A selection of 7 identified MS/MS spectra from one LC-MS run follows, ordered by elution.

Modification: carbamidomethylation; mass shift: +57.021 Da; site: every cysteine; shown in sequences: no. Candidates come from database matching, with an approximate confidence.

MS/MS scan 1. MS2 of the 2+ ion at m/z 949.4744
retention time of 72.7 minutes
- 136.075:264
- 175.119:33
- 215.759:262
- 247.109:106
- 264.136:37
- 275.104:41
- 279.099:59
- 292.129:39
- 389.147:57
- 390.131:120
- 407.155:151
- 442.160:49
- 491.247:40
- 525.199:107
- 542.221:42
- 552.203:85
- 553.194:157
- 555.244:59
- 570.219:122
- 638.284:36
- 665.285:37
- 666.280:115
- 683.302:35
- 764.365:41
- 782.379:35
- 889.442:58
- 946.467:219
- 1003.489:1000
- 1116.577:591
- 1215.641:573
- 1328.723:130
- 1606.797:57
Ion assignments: 136.08 (Imm-Y), 175.12 (y1), 264.14 (a2), 275.10 (b2-17), 279.10 (internal-YD), 292.13 (b2), 389.15 (b3-18), 390.13 (b3-17), 407.16 (b3), 442.16 (internal-YDY), 491.25 (internal-DYIV), 542.22 (a4), 552.20 (b4-18), 553.19 (b4-17), 555.24 (internal-YDYI), 570.22 (b4), 665.29 (b5-18), 666.28 (b5-17), 683.30 (b5), 764.37 (b6-18), 782.38 (b6), 889.44 (y10), 946.47 (y11), 1003.49 (y12), 1116.58 (y13), 1215.64 (y14), 1328.72 (y15), 1606.80 (y17)
Rank 1: QYDYIVIGGGSGGIASANR, 0.99
Intensity explained: 89%
Measured neutral mass: 1896.934 Da

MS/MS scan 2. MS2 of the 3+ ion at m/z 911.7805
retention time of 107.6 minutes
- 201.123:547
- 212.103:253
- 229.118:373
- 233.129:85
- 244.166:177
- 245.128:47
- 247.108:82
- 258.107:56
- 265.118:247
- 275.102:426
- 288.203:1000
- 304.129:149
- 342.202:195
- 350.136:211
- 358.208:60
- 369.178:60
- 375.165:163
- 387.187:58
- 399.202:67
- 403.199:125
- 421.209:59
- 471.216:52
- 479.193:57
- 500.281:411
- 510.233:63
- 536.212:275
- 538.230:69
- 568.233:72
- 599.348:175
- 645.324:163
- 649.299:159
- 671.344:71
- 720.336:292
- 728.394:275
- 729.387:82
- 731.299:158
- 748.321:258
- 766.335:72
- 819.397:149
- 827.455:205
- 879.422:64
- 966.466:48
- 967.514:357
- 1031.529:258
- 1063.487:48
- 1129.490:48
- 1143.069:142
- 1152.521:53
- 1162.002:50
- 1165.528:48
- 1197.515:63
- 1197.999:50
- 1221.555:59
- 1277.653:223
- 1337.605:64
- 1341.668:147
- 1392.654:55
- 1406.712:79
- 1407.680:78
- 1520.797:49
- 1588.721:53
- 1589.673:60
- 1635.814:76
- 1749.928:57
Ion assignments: 258.11 (internal-GAE), 288.20 (y2), 304.13 (internal-VGM(+15.99)), 375.17 (internal-NYP), 403.20 (internal-VGM(+15.99)V), 471.22 (b6), 500.28 (y4), 568.23 (b7-17), 599.35 (y5), 645.32 (internal-PFATID), 671.34 (y12^2), 720.34 (y13-17^2), 728.39 (y6), 731.30 (b8-17), 748.32 (b8), 827.46 (y7), 967.51 (y9-64), 1031.53 (y9), 1063.49 (b11), 1341.67 (y12), 1392.65 (b14)
Rank 1: AGAEAANYPFATIDPNVGM(+15.99)VEVPDIR, 0.90
Intensity explained: 46%
Organism: Streptococcus mutans
Measured neutral mass: 2732.320 Da
Probable co-eluting peptide: DIIADSIEAAM(+15.99)GGHNADAFVAIGGCDK/3 at m/z 912.09, with 229.12 (b2), 342.20 (b3), 479.19 (y4), 536.21 (y5), 649.30 (y6), 819.40 (y8), 966.47 (y9), 1337.61 (y13), 1588.72 (y16)

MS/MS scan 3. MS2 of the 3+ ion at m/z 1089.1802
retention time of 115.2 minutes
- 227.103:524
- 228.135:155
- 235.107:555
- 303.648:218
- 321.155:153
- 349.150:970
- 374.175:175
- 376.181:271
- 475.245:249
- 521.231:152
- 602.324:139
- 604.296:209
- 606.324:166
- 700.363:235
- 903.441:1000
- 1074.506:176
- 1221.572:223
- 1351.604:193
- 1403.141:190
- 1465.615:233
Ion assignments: 227.10 (internal-PE), 228.14 (internal-NL), 235.11 (b2), 321.16 (a3), 349.15 (b3), 376.18 (y3), 475.25 (y4), 604.30 (y5), 903.44 (y8), 1074.51 (y10), 1221.57 (y11)
Rank 1: SFNLGPEPEFFLFKM(+15.99)DEFGNPTTEVNDK, 0.90
Intensity explained: 72%
Organism: Streptococcus mutans
Measured neutral mass: 3264.519 Da

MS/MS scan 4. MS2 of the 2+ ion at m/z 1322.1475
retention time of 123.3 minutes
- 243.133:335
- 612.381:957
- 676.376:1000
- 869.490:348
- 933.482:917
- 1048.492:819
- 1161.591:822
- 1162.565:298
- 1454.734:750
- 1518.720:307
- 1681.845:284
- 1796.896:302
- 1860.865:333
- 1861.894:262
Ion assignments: 243.13 (b2), 612.38 (y6-64), 676.38 (y6), 933.48 (y9), 1048.49 (y10), 1161.59 (y11), 1454.73 (y14-64), 1518.72 (y14), 1796.90 (y17-64), 1860.87 (y17)
Rank 1: IENQQGIDNIDEIIDAADGIM(+15.99)IAR, 0.90
Intensity explained: 85%
Organism: Streptococcus mutans
Measured neutral mass: 2642.280 Da

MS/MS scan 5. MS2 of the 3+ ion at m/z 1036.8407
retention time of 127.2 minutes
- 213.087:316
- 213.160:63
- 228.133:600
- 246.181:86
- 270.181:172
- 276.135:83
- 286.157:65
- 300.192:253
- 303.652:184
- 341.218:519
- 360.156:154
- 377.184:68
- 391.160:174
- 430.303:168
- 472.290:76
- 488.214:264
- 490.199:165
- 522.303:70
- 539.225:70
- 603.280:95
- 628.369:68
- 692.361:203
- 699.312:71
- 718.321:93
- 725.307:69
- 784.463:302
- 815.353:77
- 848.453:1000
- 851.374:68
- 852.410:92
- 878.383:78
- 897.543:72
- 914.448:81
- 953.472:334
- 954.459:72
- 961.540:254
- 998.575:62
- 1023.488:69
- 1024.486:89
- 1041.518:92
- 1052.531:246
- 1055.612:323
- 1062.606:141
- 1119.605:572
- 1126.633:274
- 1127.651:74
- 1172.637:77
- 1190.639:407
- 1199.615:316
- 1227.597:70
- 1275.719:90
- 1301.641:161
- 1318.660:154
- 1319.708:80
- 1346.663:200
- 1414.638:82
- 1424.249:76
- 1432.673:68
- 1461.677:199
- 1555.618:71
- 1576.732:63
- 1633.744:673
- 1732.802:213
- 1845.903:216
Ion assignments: 246.18 (y2), 270.18 (internal-IGV), 300.19 (b3), 360.16 (internal-PDF), 391.16 (internal-FEN), 430.30 (y4), 488.21 (internal-FENP), 628.37 (y6-64), 692.36 (y6), 848.45 (y8), 897.54 (y9-64), 961.54 (y9), 1024.49 (b10-17), 1041.52 (b10), 1055.61 (y11-64), 1119.61 (y11), 1172.64 (y12-18), 1190.64 (y12), 1414.64 (b13-17)
Rank 1: TVVWNGPMGVFENPDFQAGTIGVM(+15.99)DAIVK, 0.90
Intensity explained: 38%
Organism: Streptococcus mutans
Measured neutral mass: 3107.500 Da
Probable co-eluting peptide: VQLVGDDFFVTNTDYLAR/2 at m/z 1037.02, with 228.13 (b2), 341.22 (b3), 522.30 (y4), 953.47 (y8), 1052.53 (y9), 1576.73 (y13), 1633.74 (y14), 1845.90 (y16)

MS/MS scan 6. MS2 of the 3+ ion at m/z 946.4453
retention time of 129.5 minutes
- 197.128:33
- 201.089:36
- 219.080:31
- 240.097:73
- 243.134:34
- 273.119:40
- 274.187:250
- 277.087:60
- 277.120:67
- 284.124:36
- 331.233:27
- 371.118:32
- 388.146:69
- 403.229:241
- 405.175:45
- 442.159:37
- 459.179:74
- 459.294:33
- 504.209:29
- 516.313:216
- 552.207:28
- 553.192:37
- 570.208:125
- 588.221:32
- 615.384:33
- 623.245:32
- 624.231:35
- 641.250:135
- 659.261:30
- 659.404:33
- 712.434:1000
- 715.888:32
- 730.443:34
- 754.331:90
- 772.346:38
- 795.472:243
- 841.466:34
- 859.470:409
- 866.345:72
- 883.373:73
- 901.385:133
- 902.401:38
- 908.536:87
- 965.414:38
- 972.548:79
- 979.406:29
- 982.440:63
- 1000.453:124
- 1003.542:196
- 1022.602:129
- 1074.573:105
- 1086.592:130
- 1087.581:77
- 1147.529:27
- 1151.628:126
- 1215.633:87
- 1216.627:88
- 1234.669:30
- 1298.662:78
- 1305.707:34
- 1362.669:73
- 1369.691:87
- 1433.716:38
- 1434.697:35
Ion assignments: 197.13 (internal-PV), 201.09 (b2), 219.08 (internal-AM(+15.99)), 243.13 (internal-LE), 273.12 (internal-TGN), 274.19 (y2), 277.09 (internal-M(+15.99)E), 277.12 (internal-FE), 284.12 (b3-18), 388.15 (internal-TGND), 403.23 (y3), 405.18 (internal-FEQ), 504.21 (internal-M(+15.99)ENI), 516.31 (y4), 570.21 (b6-18), 588.22 (b6), 615.38 (y5), 641.25 (b7-18), 659.26 (b7), 712.43 (y6), 754.33 (b8-18), 772.35 (b8), 795.47 (y7-64), 841.47 (y7-18), 859.47 (y7), 883.37 (b9-18), 901.39 (b9), 972.55 (y8), 982.44 (b10-18), 1000.45 (b10), 1022.60 (y9-64), 1086.59 (y9), 1147.53 (b11), 1215.63 (y10), 1216.63 (y10 isotope), 1362.67 (y11), 1433.72 (y12)
Rank 1: EATGNDALEVFEQAM(+15.99)ENIM(+15.99)PVLEVR, 0.99
Intensity explained: 74%
Organism: Streptococcus mutans
Measured neutral mass: 2836.314 Da

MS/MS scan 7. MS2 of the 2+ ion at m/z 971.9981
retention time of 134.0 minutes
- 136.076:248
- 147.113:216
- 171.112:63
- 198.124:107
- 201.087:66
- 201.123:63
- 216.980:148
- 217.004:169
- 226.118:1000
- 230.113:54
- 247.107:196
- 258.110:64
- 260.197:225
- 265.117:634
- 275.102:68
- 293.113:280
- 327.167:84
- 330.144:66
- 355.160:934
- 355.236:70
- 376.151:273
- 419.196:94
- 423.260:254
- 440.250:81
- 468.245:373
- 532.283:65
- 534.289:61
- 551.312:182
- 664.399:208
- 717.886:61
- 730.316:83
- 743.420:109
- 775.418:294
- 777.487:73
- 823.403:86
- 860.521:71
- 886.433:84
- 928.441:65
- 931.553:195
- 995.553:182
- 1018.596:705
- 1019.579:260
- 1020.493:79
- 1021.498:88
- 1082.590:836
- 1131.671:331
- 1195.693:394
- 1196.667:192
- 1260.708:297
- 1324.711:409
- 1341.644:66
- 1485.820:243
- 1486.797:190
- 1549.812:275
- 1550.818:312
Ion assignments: 136.08 (Imm-Y), 147.11 (y1), 198.12 (internal-PQ-28), 201.12 (internal-IS), 226.12 (internal-PQ), 230.11 (internal-QE-28), 258.11 (internal-QE), 260.20 (y2), 265.12 (a2), 275.10 (b2-18), 293.11 (b2), 327.17 (internal-TPQ), 355.16 (internal-PQE), 355.24 (internal-ILQ), 376.15 (b3-18), 419.20 (internal-ISAM(+15.99)), 423.26 (y3), 468.25 (internal-PQEI), 534.29 (y4-17), 551.31 (y4), 664.40 (y5), 717.89 (y12-18^2), 743.42 (y13-64^2), 775.42 (y13^2), 777.49 (y6), 860.52 (y7-64), 995.55 (y8), 1018.60 (y9-64), 1082.59 (y9), 1131.67 (y10-64), 1324.71 (y11), 1485.82 (y13-64), 1549.81 (y13), 1550.82 (y13 isotope)
Rank 1: EYTPQEISAM(+15.99)ILQYLK, 0.99
Intensity explained: 76%
Organism: Streptococcus mutans
Measured neutral mass: 1941.982 Da

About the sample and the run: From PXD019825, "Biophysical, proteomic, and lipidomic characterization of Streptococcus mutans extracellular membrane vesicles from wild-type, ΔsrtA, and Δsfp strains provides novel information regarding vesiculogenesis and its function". Sampled organism(s): Streptococcus mutans serotype C. Streptococcus mutans wild type and deletion mutants of sortase A and the 4'-phosphopantetheinyl transferase Sfp were compared. These runs are the proteomes of cytoplasmic membrane preparations from each strain. The design tests how the gene deletions change the membrane proteome. Recorded for this sample: material: cytoplasmic membrane; medium: Terleckyj defined medium; genotype: sfp deletion. Protein cleavage by trypsin. Spectrometer: Q Exactive HF.